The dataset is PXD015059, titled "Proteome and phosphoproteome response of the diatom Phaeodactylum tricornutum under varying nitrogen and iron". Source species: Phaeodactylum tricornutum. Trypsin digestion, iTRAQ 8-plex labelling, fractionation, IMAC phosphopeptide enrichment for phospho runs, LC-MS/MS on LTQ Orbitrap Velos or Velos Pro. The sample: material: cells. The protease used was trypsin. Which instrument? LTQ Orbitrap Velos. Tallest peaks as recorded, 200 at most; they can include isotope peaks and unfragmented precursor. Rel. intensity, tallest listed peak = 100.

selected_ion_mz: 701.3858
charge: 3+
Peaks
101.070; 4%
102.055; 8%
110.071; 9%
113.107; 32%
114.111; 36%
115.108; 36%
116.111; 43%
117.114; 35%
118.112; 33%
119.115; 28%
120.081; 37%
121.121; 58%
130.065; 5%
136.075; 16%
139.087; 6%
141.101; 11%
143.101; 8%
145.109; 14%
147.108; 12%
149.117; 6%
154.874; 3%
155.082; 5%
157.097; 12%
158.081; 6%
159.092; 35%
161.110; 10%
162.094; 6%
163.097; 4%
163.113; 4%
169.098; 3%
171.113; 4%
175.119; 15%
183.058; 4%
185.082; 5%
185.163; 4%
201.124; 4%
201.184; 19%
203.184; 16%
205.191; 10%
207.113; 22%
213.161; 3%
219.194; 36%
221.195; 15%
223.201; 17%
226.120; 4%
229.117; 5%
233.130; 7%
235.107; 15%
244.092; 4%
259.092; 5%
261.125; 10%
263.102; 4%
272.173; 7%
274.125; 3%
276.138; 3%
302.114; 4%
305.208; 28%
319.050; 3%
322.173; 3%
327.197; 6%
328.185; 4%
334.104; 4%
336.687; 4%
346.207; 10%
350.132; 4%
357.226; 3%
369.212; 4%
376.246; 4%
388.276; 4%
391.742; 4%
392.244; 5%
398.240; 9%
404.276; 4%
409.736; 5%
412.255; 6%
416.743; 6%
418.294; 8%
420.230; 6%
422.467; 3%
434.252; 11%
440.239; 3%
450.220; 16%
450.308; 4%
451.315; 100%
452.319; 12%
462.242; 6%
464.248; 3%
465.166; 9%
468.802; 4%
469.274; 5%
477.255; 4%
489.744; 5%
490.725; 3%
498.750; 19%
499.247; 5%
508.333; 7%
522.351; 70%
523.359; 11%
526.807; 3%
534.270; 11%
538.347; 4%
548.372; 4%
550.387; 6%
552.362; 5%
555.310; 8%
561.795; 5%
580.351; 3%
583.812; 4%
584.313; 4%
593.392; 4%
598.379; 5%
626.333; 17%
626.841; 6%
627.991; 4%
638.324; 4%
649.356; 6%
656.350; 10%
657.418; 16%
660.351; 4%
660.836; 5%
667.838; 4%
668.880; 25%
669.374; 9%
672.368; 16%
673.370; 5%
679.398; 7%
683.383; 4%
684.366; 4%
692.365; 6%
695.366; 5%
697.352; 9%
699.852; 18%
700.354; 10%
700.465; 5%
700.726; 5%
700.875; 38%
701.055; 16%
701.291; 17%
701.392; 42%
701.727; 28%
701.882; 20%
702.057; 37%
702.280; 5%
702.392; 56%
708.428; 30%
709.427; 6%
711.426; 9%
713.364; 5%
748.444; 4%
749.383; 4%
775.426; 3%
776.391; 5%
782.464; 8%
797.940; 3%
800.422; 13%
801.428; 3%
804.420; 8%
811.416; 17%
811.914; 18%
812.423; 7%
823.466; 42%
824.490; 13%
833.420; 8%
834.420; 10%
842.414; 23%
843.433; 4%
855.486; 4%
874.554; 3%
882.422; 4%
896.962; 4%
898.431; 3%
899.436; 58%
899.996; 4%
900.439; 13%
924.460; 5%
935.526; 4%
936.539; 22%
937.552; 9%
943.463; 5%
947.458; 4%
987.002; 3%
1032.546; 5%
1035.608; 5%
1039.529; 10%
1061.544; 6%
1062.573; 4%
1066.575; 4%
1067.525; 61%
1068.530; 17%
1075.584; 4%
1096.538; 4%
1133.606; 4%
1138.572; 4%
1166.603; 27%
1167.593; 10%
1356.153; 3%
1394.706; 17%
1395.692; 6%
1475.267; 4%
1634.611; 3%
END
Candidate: [iTRAQ8plex]-SYTGEGPAVIDWAK[iTRAQ8plex] (almost certain, 99%)
Mods: an iTRAQ 8-plex tag on the N-terminus and an iTRAQ 8-plex tag on K14 | Calculated mass: 2101.1305 Da | Precursor error: +2.4 ppm | Backbone bonds with an ion: 12 of 13 | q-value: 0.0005 | Species: Phaeodactylum tricornutum | Precursor neutral mass: 2101.136 Da
Annotated peaks:
102.055: immonium E
113.107: reporter
114.111: reporter
115.108: reporter
116.111: reporter
117.114: reporter
118.112: reporter
119.115: reporter
121.121: reporter
136.075: immonium Y
141.101: internal PA-28
155.082: internal GP
159.092: immonium W
169.098: internal PA
171.113: internal AV
201.124: internal ID-28
229.117: internal ID
244.092: internal GEG
302.114: internal DW
328.185: internal VID
346.207: y3-17^2
392.244: b1
451.315: y1
452.319: y1 M+1
522.351: y2
523.359: y2 M+1
555.310: b2
656.350: b3
695.366: b4-18
708.428: y3
709.427: y3 M+1
713.364: b4
823.466: y4
842.414: b5
899.436: b6
900.439: b6 M+1
936.539: y5
1035.608: y6
1039.529: a8
1067.525: b8
1068.530: b8 M+1
1166.603: b9
1394.706: b11